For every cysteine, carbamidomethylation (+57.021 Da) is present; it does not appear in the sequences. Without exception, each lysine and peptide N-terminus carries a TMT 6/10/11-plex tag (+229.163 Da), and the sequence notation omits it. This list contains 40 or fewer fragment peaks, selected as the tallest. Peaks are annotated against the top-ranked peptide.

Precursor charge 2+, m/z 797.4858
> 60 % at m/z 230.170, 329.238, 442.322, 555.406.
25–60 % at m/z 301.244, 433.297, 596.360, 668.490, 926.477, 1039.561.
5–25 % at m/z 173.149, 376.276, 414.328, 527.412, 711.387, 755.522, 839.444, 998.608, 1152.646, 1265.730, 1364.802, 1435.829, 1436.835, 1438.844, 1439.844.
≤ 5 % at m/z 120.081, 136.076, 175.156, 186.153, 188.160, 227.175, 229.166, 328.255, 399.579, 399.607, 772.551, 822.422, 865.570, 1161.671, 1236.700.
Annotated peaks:
y1 376.276
y2 433.297
y3 596.360
y4 711.387
y5 839.444
y6 926.477
y7 1039.561
y8 1152.646
y9 1265.730
b1 329.238
b2 442.322
b3 555.406
b4 668.490
b5 755.522
b7 998.608
b8 1161.671
y5-NH3 822.422
b6-H2O 865.570
a1 301.244
a2 414.328
a3 527.412
int(LL) 227.175
imm(Y) 136.076
cleaved tag 230.170
Top hit: VLLLSQDYGK
Posterior probability: 0.99
Modifications: only the fixed ones; Monoisotopic mass: 1592.9543 Da; Precursor error: +1.7 ppm; Intensity explained: 86%; Bond coverage: 9 of 9; Neutral mass: 1592.957 Da

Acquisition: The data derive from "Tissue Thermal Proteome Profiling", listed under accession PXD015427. Sampled organism(s): Rattus norvegicus. Cleaved with trypsin. Precursors were fragmented using HCD; instrument: Q Exactive.